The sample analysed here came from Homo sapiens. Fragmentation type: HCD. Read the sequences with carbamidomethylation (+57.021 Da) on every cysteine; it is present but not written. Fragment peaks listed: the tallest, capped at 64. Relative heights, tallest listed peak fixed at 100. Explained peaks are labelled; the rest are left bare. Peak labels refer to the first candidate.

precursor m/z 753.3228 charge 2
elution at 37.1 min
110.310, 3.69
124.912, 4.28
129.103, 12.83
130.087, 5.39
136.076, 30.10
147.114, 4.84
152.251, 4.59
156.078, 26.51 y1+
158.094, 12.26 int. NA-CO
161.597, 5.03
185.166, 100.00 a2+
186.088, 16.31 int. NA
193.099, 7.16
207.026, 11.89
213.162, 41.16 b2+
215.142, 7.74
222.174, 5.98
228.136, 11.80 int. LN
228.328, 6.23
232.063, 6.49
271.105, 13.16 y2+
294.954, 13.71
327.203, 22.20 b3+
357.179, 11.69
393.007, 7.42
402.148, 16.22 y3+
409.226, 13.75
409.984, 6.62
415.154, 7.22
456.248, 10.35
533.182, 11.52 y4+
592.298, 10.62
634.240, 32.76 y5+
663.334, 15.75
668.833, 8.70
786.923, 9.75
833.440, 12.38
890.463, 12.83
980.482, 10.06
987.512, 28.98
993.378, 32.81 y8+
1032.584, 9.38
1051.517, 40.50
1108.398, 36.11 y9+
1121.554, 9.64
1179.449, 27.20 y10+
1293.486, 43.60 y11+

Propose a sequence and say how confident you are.
VLNADTQ[+0.9840]ETMMDH, 99%

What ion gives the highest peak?
What appears at m/z 185.166 is a2+, namely the first 2 residues (VL), charge 1+, minus CO.

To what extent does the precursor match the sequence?
Theoretical m/z = 753.3160, thus error = +9.1 ppm.

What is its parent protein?
Amyloid-beta A4 precursor protein-binding family A member 1 (APBA1, Q02410), residues 528 to 540 (shared; other genes: 1).